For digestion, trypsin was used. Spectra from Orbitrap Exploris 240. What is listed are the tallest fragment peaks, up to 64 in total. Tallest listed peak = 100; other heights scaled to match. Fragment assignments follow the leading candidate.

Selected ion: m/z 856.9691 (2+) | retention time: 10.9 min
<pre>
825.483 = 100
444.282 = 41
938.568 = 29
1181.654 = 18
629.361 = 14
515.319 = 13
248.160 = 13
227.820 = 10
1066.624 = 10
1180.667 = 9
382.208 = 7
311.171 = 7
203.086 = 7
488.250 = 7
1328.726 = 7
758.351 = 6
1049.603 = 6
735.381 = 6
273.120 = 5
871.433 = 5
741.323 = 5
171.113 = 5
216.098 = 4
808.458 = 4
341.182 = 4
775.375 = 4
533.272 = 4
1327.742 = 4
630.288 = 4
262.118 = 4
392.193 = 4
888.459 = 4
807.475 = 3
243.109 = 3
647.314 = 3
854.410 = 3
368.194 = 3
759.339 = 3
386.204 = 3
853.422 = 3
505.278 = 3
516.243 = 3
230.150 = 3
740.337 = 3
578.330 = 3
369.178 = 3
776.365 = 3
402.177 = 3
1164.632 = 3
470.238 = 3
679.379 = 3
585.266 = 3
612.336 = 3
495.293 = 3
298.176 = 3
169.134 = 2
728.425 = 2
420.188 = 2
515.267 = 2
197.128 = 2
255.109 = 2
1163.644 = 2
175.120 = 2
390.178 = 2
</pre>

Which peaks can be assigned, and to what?
y8 825.483 | y4 444.282 | y9 938.568 | y6 629.361 | y5 515.319 | y2 248.160 | y10 1066.624 | y11 1180.667 | internal-PVNA 382.208 | internal-PVN 311.171 | b7-NH3 758.351 | y10-NH3 1049.603 | internal-GTN 273.120 | b8-NH3 871.433 | b2 171.113 | internal-TN 216.098 | y8-NH3 808.458 | b7 775.375 | b5 533.272 | y12 1327.742 | b6-NH3 630.288 | internal-NF 262.118 | b8 888.459 | y8-H2O 807.475 | internal-NQ 243.109 | b6 647.314 | b4-H2O 368.194 | b4 386.204 | a5 505.278 | b5-NH3 516.243 | y2-H2O 230.150 | internal-PVNAPV 578.330 | b4-NH3 369.178 | y6-NH3 612.336 | internal-PVT 298.176 | internal-PV-CO 169.134 | y7 728.425 | internal-GTNF 420.188 | internal-PV 197.128 | internal-GTN-H2O 255.109 | y11-NH3 1163.644 | internal-FNQ 390.178

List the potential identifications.
  IGTNFNQLPVNAPVTK: high, 99%

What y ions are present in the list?
y2, y4, y5, y6, y7, y8, y9, y10, y11 and y12.

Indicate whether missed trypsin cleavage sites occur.
Missed sites: 0.

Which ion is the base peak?
The m/z 825.483 peak is y8, meaning the last 8 residues (PVNAPVTK), charge 1+.

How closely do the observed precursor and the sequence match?
The calculated m/z equals 856.9701; accordingly, the error equals -1.2 ppm.